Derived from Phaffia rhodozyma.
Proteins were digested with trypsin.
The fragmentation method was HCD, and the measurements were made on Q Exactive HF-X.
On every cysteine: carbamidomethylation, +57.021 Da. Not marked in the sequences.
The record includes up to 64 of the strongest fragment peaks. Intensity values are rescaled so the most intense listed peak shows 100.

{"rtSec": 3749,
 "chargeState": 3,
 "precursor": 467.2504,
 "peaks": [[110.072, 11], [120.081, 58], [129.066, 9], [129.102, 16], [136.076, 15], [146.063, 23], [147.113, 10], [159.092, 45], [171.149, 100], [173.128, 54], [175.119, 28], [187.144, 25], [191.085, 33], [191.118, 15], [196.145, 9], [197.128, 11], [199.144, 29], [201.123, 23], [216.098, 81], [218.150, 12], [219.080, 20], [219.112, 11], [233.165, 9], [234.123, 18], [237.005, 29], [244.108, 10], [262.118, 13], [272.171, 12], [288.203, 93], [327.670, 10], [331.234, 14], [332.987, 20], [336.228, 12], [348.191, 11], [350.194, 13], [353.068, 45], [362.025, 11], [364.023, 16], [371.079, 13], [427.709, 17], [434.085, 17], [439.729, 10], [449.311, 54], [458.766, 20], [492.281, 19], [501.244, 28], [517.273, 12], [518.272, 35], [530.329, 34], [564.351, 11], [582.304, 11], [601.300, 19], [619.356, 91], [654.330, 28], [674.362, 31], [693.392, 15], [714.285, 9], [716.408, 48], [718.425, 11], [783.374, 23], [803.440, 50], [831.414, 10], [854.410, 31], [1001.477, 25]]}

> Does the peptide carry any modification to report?
The answer is no.

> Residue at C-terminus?
Arginine (R)

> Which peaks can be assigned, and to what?
- y1, 175.119
- y2, 288.203
- y4, 517.273
- y5, 654.330
- y5(2+), 327.670
- y6, 783.374
- y7, 854.410
- y7(2+), 427.709
- y8, 1001.477
- y8(2+), 501.244
- y10(2+), 601.300
- b2, 199.144
- a2, 171.149
- int(SLF), 348.191
- imm(H), 110.072
- imm(F), 120.081

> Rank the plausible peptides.
VVSLFAEHNDLR (99%)